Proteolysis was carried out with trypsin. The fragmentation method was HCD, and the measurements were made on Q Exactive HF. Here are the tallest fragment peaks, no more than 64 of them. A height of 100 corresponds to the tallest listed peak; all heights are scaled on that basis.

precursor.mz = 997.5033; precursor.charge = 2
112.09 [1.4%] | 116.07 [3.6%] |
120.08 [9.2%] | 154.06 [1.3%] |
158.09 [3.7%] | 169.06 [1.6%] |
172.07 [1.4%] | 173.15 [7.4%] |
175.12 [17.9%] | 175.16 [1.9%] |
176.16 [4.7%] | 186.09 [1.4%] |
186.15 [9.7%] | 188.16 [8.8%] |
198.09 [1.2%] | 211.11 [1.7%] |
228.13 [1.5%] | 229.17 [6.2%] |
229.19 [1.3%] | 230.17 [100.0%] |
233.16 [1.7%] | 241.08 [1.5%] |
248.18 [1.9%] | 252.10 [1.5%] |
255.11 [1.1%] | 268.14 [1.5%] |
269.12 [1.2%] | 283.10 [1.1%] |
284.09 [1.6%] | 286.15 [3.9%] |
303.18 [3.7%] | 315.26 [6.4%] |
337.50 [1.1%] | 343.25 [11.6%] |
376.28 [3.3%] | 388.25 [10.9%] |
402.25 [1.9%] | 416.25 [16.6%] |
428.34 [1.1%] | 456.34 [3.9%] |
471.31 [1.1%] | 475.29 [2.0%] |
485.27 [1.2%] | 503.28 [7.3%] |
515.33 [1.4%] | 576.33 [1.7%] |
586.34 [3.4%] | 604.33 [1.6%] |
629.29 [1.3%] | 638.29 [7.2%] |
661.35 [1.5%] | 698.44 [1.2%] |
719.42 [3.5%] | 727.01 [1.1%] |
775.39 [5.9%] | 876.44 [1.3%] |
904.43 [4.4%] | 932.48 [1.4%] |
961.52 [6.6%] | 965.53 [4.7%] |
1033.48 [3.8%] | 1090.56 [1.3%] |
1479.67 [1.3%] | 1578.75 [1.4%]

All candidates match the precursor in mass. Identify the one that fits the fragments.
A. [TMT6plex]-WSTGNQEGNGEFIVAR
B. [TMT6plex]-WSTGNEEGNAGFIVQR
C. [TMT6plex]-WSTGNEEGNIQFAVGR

Chosen: B ([TMT6plex]-WSTGNEEGNAGFIVQR).

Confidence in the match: very strong, 99%
Fragment annotation:
y(1)+ +R: 175.12
y(2)+ +Q: 303.18
y(3)+ +V: 402.25
y(4)+ +I: 515.33
y(6)+ +GF: 719.42
y(9)+ +GNA: 961.52
y(10)+ +E: 1090.56
y(15)+: 1578.75
b(1)+ +[TMT6plex]-W: 416.25
b(2)+ +S: 503.28
b(3)+ +T: 604.33
b(4)+ +G: 661.35
b(5)+ +N: 775.39
b(6)+ +E: 904.43
b(7)+ +E: 1033.48
b(12)+: 1479.67
y(1)-NH3+: 158.09
y(2)-NH3+: 286.15
b(2)-H2O+: 485.27
a(1)+: 388.25
a(2)+: 475.29
a(3)+: 576.33
a(6)+: 876.44
immonium R-NH3: 112.09
immonium F: 120.08
cleaved tag: 230.17